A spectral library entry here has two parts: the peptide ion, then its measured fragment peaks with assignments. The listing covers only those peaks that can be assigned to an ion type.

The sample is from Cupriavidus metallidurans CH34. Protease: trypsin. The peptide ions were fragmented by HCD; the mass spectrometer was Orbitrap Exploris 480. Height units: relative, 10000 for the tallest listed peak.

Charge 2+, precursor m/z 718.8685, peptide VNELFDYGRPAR
169.097 1057 <internal PA> / 175.119 5141 <y1+> / 186.124 575 <a2+> / 197.092 786 <b2-NH3+>
214.118 3915 <b2+> / 216.098 579 <internal NE-CO> / 244.093 1428 <internal NE> / 326.134 794 <b3-NH3+>
326.182 634 <y3-NH3+> / 343.160 4736 <b3+> / 343.210 2405 <y3+> / 357.175 844 <internal NEL>
360.202 10000 <y6++> / 456.244 673 <b4+> / 539.302 1171 <y5-NH3+> / 547.790 1807 <y9++>
603.310 604 <b5+> / 612.312 751 <y10++> / 669.331 1225 <y11++> / 702.371 1681 <y6-NH3+>
710.357 841 <p-NH3++> / 817.394 2283 <y7-NH3+> / 834.430 586 <y7+> / 964.464 3273 <y8-NH3+>
981.485 1301 <y8+> / 1077.551 995 <y9-NH3+> / 1094.539 1164 <b9+> / 1206.591 564 <y10-NH3+>
1320.620 505 <y11-NH3+>
Estimated probability: 99%

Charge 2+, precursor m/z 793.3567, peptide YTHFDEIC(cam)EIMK
278.152 7563 <y2+> / 392.147 3764 <internal FDE> / 402.173 7499 <b3+> / 403.165 10000 <internal EIC(cam)>
661.302 7469 <y10++> / 664.269 4563 <b5+> / 906.393 4624 <b7+> / 907.393 5255 <b7+ M+1>
1037.468 6635 <y8+> / 1184.533 6541 <y9+>
Estimated probability: 99%

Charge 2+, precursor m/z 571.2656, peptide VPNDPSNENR
169.133 1025 <a2+> / 175.119 573 <y1+> / 184.072 102 <internal SN-H2O> / 184.108 549 <internal PN-CO>
197.128 612 <b2+> / 202.083 121 <internal SN> / 212.103 1814 <internal PN> / 230.077 201 <internal ND>
272.134 174 <y2-NH3+> / 289.161 1098 <y2+> / 311.172 136 <b3+> / 327.130 3281 <internal PND>
358.670 862 <y6++> / 418.204 290 <y3+> / 426.199 544 <b4+> / 428.180 141 <internal PSNE>
513.218 920 <y9-NH3++> / 521.730 2644 <y9++> / 532.245 462 <y4+> / 619.278 930 <y5+>
698.323 212 <y6-H2O+> / 699.306 528 <y6-NH3+> / 716.332 10000 <y6+> / 814.333 100 <y7-NH3+>
831.357 1931 <y7+> / 928.381 503 <y8-NH3+> / 945.400 3071 <y8+> / 1025.427 134 <y9-NH3+>
1042.446 576 <y9+>
Estimated probability: 99%

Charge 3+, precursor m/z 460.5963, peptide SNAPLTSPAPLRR
158.093 782 <y1-NH3+> / 169.097 1212 <internal AP> / 174.088 681 <a2+> / 175.119 4121 <y1+>
183.149 3879 <internal PL-CO> / 185.056 1769 <b2-NH3+> / 202.082 9399 <b2+> / 211.143 1650 <internal PL>
215.138 474 <internal LT> / 256.094 564 <b3-NH3+> / 271.182 417 <y4++> / 273.119 1273 <b3+>
312.193 726 <internal PLT> / 346.714 414 <y6-NH3++> / 355.228 1473 <y6++> / 369.892 1532 <y10+++>
398.743 1469 <y7++> / 449.265 5679 <y8++> / 496.808 615 <y9-H2O++> / 505.809 5796 <y9++>
524.331 533 <y4-NH3+> / 541.360 728 <y4+> / 554.334 10000 <y10++> / 589.854 2808 <y11++>
692.427 1177 <y6-NH3+> / 709.450 1207 <y6+> / 779.456 650 <y7-NH3+> / 796.481 632 <y7+>
880.505 741 <y8-NH3+> / 897.533 840 <y8+>
Estimated probability: 99%

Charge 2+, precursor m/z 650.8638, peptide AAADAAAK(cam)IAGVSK
143.081 10000 <b2+> / 147.113 2551 <y1+> / 186.123 1501 <a3+> / 187.071 1817 <internal AD>
214.118 3491 <b3+> / 216.134 1035 <y2-H2O+> / 234.144 5784 <y2+> / 257.159 830 <internal AK(cam)>
258.108 5012 <internal AAD> / 329.145 4693 <b4+> / 372.187 1149 <a5+> / 382.167 762 <b5-H2O+>
390.232 2051 <y4+> / 400.183 2909 <b5+> / 415.758 575 <y8++> / 451.276 1417 <y9++>
461.270 4040 <y5+> / 471.216 1654 <b6+> / 486.796 2203 <y10++> / 542.259 623 <b7+>
544.306 1747 <y11++> / 574.355 2506 <y6+> / 579.825 2485 <y12++> / 615.345 953 <y13++>
642.340 775 <p-NH3++> / 759.474 3124 <y7+> / 830.509 5440 <y8+> / 840.451 1048 <b9+>
901.548 4895 <y9+> / 911.484 733 <b10+> / 968.505 619 <b11+> / 972.582 2824 <y10+>
1087.605 2574 <y11+> / 1158.647 1509 <y12+>
Estimated probability: 90%